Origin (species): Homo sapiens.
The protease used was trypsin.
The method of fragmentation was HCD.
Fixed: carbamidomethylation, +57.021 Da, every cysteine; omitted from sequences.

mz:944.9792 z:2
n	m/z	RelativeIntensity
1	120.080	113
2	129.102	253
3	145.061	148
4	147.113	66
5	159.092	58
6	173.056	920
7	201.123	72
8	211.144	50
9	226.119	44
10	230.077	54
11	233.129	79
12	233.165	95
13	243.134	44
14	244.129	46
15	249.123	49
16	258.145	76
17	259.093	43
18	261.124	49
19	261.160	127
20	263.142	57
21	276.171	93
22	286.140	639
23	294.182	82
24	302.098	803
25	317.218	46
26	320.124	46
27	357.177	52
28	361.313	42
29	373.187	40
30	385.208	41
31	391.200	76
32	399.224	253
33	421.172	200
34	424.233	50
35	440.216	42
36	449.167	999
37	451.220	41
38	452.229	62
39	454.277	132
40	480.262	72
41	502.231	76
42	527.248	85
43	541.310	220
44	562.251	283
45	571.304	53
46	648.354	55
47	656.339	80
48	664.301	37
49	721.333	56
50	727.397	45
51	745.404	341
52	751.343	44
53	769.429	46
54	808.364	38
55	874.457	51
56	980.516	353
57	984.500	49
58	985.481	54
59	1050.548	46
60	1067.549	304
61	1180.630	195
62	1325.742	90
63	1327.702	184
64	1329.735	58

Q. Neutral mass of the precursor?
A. It comes to 1887.944 Da, via (m/z − 1.00728) × 2.

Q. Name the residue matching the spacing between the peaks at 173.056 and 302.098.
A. The gap comes to 129.042. The residue that fits is glutamate (E), residue mass 129.043.

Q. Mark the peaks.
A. 147.11 y1+, 317.22 y3+, 454.28 y4+, 541.31 y5+, 656.34 y6+, 980.52 y9+, 1067.55 y10+, 1180.63 y11+, 1327.70 y12+, 173.06 b1+, 302.10 b2+, 449.17 b3+, 562.25 b4+, 129.10 y1-H2O+, 145.06 a1+, 421.17 a3+, 201.12 LS internal, 233.17 FL-CO internal, 261.16 FL internal, 440.22 PNLD internal, 527.25 PNLDS internal, 664.30 PNLDSH internal, 120.08 immonium F

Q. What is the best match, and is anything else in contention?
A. (+43.01)-EEFLFLSPNLDSHGLK (confidence 99%)